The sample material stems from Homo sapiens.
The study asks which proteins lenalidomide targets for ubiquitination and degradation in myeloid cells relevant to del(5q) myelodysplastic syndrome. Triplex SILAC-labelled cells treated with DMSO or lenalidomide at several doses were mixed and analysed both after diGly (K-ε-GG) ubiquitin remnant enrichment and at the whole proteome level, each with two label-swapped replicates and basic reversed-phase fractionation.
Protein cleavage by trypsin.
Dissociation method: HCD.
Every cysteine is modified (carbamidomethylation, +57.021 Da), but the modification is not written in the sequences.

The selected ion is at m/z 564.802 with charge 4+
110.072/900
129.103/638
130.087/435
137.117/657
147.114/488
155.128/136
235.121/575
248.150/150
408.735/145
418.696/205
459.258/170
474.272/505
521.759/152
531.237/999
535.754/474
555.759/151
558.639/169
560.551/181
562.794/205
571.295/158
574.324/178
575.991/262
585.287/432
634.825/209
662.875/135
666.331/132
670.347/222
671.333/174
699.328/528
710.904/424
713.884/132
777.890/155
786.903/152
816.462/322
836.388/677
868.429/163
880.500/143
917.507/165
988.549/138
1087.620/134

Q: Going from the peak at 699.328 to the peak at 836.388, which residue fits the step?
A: With a residue mass of 137.059, histidine (H) matches the gap of 137.060.

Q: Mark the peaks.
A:
  110.072 imm. H
  129.103 y1-H2O
  130.087 y1-NH3
  147.114 y1
  235.121 HP internal
  408.735 y8^2
  418.696 b7^2
  459.258 y9^2
  474.272 y14^3
  531.237 b4
  535.754 b9^2
  574.324 y5
  575.991 y17^3
  585.287 b10^2
  634.825 b11^2
  666.331 b19^3
  670.347 b12^2
  671.333 a6
  699.328 b6
  710.904 y14^2
  777.890 b15^2
  816.462 y8
  836.388 b7
  917.507 y9
  988.549 y10
  1087.620 y11

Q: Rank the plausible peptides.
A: MRQDPAHPHVVATGGKENALK
How sure: 99%

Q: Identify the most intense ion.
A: m/z 531.237 is b4: the first 4 residues (MRQD), charge 1+.

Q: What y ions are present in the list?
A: y1, y5, y8, y9, y10, y11, y14 and y17.

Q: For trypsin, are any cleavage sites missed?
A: The sequence shows 2: after R2 and K16.